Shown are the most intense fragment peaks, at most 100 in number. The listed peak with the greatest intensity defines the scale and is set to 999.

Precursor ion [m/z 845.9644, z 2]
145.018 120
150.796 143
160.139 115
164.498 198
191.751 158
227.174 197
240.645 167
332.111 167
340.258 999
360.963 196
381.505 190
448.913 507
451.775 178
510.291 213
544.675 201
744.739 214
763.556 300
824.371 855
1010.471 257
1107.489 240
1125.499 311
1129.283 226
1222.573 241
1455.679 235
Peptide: LLLLLDSVSGTSETSR 90%
Modified residues: none; Elemental formula: C72H127N19O27; Mass error: -0.4 ppm; Matched intensity: 43%; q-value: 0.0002; Measured neutral mass: 1689.914 Da; Order taken from the database: S7-V8, S9-R16
Peak assignments: 227.174 is b2; 340.258 is b3; 824.371 is y8; 1010.471 is y10; 1107.489 is y11-H2O; 1125.499 is y11

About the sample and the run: The analysed material came from Arabidopsis thaliana. Conditions of this sample: strain: Col-0; extract: anti-YFP co-immunoprecipitate. Protein digestion was performed with trypsin. For these measurements the instrument was Q Exactive. Where isotope peaks gave a fragment's charge, it was converted to its singly charged m/z.